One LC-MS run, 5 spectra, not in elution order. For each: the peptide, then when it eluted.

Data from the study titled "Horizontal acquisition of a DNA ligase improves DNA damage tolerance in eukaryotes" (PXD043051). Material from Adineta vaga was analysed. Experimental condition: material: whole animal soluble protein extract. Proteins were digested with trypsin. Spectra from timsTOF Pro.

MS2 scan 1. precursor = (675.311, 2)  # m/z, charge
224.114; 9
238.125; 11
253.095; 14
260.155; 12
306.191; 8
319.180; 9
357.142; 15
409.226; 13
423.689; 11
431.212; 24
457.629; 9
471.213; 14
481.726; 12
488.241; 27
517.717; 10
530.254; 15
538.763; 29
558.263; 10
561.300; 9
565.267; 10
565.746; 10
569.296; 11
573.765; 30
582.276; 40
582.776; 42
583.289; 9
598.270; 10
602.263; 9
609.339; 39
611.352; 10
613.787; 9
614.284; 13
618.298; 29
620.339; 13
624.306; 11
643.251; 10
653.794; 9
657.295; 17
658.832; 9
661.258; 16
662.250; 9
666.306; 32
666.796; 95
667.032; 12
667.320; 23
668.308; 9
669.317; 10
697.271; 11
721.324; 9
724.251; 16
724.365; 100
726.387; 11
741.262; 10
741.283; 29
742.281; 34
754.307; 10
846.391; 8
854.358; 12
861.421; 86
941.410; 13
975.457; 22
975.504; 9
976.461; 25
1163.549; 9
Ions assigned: 253.095 [internal HD], 357.142 [b_4-18], 409.226 [y_3], 431.212 [y_7(2+)], 488.241 [y_8(2+)], 530.254 [y_9-17(2+)], 538.763 [y_9(2+)], 573.765 [y_10-17(2+)], 582.276 [y_10(2+)], 582.776 [y_10(2+) isotope], 609.339 [y_5], 666.306 [precursor-18(2+)], 666.796 [precursor-17(2+)], 724.251 [b_7-17], 724.365 [y_6], 741.283 [b_7], 854.358 [b_8], 861.421 [y_7], 941.410 [b_9], 975.457 [y_8], 976.461 [y_8 isotope], 1163.549 [y_10]
Peptide: DASTNHDLSYAR
Match confidence: 0.99
Could also be: n/a
tR = 22.0 min

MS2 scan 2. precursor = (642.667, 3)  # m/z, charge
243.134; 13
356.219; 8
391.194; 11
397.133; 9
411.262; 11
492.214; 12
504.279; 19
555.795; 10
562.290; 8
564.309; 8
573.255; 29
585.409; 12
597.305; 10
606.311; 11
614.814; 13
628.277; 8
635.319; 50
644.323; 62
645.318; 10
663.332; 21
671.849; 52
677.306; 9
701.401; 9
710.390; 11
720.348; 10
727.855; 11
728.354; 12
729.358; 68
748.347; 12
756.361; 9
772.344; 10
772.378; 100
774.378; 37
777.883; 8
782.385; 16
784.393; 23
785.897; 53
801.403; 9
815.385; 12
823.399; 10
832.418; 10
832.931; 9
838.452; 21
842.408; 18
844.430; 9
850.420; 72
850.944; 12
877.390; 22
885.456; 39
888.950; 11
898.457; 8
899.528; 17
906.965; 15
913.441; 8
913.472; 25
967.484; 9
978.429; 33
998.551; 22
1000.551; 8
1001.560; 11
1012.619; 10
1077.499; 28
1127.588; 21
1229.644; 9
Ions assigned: 243.134 [internal LE], 356.219 [b_3], 391.194 [y_3], 504.279 [y_4], 606.311 [y_10-17(2+)], 614.814 [y_10(2+)], 635.319 [y_5], 663.332 [y_11-17(2+)], 671.849 [y_11(2+)], 720.348 [y_12-18(2+)], 729.358 [y_12(2+)], 772.378 [y_6], 782.385 [b_7-17], 785.897 [y_13(2+)], 832.931 [b_14(2+)], 850.420 [y_14(2+)], 885.456 [y_7], 898.457 [y_15-17(2+)], 906.965 [y_15(2+)], 998.551 [y_8], 1127.588 [y_9]
Peptide: LLEIDNTELLHMLESR
Match confidence: 0.99
Could also be: n/a
tR = 85.8 min

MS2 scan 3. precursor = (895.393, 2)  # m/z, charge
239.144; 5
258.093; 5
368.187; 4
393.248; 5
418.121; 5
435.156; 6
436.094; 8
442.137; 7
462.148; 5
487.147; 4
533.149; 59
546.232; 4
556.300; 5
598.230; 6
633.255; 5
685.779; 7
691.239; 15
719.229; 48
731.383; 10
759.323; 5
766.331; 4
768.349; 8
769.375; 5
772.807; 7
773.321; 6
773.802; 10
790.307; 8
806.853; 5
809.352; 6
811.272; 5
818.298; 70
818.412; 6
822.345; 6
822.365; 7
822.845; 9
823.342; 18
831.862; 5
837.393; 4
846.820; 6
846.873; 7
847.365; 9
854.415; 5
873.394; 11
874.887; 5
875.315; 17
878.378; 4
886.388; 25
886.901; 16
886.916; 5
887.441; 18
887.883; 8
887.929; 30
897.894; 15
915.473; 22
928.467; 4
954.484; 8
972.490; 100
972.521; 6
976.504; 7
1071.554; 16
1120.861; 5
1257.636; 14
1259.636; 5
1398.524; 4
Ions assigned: 258.093 [b_2], 393.248 [y_3], 418.121 [b_3], 436.094 [internal C[Carbamidomethyl]C[Carbamidomethyl]D], 462.148 [internal C[Carbamidomethyl]DW], 533.149 [b_4], 719.229 [b_5], 731.383 [y_7], 772.807 [b_14(2+)], 790.307 [a_6], 818.298 [b_6], 818.412 [y_8], 822.345 [b_15(2+)], 822.845 [b_15(2+) isotope], 823.342 [b_15(2+) 2nd isotope], 846.873 [y_15(2+)], 875.315 [b_7], 886.388 [precursor-18(2+)], 915.473 [y_9], 954.484 [y_10-18], 972.490 [y_10], 1071.554 [y_11], 1257.636 [y_12]
Peptide: PC[Carbamidomethyl]C[Carbamidomethyl]DWVGPSGSGHFVK
Match confidence: 0.99
Could also be: n/a
tR = 41.3 min

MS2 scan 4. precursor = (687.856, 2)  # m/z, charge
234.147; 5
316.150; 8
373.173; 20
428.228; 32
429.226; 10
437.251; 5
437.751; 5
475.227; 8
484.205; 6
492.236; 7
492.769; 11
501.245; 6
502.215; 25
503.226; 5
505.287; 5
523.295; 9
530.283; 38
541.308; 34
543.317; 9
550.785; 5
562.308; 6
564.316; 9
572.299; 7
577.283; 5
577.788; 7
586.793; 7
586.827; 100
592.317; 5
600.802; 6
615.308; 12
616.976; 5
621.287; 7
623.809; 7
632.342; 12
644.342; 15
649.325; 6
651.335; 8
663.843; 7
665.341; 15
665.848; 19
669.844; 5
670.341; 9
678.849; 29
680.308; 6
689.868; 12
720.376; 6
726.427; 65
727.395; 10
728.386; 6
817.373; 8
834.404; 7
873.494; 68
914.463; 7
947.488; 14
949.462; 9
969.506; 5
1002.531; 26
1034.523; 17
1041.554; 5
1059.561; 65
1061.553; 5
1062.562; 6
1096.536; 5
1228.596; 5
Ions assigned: 316.150 [b_3], 373.173 [b_4], 428.228 [y_4], 437.251 [y_7(2+)], 437.751 [y_7(2+) isotope], 484.205 [b_5-18], 492.769 [y_8-18(2+)], 502.215 [b_5], 523.295 [y_5-18], 530.283 [y_9(2+)], 541.308 [y_5], 577.283 [b_10-18(2+)], 577.788 [b_10-17(2+)], 586.827 [y_10(2+)], 644.342 [y_11(2+)], 678.849 [precursor-18(2+)], 726.427 [y_6], 817.373 [b_7-17], 834.404 [b_7], 873.494 [y_7], 947.488 [b_8], 1002.531 [y_8], 1034.523 [b_9], 1041.554 [y_9-18], 1059.561 [y_9], 1228.596 [b_11]
Peptide: SDLGEFK[Carbamidomethyl]LSHGK
Match confidence: 0.90
Could also be: n/a
tR = 22.6 min

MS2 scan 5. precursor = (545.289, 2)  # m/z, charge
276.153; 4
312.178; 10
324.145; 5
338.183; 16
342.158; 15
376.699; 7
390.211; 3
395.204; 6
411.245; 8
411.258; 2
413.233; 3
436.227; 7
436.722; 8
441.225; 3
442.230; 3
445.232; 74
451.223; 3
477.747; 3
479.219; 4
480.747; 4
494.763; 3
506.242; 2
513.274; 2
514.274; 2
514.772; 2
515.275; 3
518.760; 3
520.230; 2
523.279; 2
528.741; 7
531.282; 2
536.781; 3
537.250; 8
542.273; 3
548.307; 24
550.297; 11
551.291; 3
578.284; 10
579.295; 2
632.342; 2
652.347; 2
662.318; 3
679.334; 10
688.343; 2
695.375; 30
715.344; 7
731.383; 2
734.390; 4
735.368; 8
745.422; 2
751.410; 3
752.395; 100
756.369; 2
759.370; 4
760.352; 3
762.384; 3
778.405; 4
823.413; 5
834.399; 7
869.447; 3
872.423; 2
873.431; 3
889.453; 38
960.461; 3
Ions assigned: 312.178 [y_2], 338.183 [b_3], 342.158 [internal HGF], 376.699 [y_6(2+)], 395.204 [b_4], 411.245 [y_3], 436.722 [y_7-17(2+)], 441.225 [internal VHGF], 445.232 [y_7(2+)], 479.219 [internal HGFH], 494.763 [y_8(2+)], 531.282 [y_4-17], 536.781 [precursor-17(2+)], 542.273 [b_5], 548.307 [y_4], 679.334 [b_6], 695.375 [y_5], 735.368 [y_6-17], 752.395 [y_6], 778.405 [b_7], 872.423 [y_7-17], 889.453 [y_7]
Peptide: TVHGFHVHR
Match confidence: 0.99
Could also be: n/a
tR = 3.0 min